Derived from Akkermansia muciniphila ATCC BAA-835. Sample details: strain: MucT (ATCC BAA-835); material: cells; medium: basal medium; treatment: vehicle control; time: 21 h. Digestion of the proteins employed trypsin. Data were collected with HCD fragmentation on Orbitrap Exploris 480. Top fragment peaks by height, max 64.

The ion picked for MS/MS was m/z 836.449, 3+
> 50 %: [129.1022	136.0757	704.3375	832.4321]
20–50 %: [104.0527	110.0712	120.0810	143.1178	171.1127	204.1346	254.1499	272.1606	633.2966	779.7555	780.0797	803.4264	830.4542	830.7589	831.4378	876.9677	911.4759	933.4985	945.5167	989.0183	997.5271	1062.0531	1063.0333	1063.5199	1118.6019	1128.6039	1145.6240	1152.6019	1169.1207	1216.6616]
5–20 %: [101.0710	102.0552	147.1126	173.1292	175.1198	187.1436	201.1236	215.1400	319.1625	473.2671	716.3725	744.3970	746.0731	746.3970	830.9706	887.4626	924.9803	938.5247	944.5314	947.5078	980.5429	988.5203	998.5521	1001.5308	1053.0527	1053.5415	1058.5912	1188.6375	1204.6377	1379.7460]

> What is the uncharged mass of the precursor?
It comes to 2506.325 Da, via (m/z − 1.00728) × 3.

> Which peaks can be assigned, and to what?
147.1126 is y1 +K, 204.1346 is y2 +G, 319.1625 is y3 +D, 633.2966 is y5 +WQ, 704.3375 is y6 +A, 832.4321 is y7 +K, 945.5167 is y8 +L, 473.2671 is y8 2+, 1058.5912 is y9 +L, 1145.6240 is y10 +S, 1216.6616 is y11 +A, 1379.7460 is y12 +Y, 876.9677 is y15 2+ +NKM, 933.4985 is y16 2+ +L, 997.5271 is y17 2+ +Q, 1062.0531 is y18 2+ +E, 1118.6019 is y19 2+ +L, 1169.1207 is y20 2+ +T, 1204.6377 is y21 2+ +A, 803.4264 is y21 3+, 171.1127 is b2 +VA, 272.1606 is b3 +T, 1128.6039 is b10, 1152.6019 is b20 2+, 129.1022 is y1-H2O, 924.9803 is y16-NH3 2+, 988.5203 is y17-H2O 2+, 989.0183 is y17-NH3 2+, 1053.0527 is y18-H2O 2+, 1053.5415 is y18-NH3 2+, 254.1499 is b3-H2O, 980.5429 is b9-NH3, 716.3725 is b13-H2O 2+, 143.1178 is a2, 830.4542 is p-H2O 3+, 830.7589 is p-NH3 3+, 173.1292 is int(SL-CO), 187.1436 is int(TL-CO), 201.1236 is int(SL), 215.1400 is int(TL), 101.0710 is immonium Q, 102.0552 is immonium E, 104.0527 is immonium M, 136.0757 is immonium Y

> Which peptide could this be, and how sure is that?
VATLEQLNKMYASLLKAWQDGK (99%)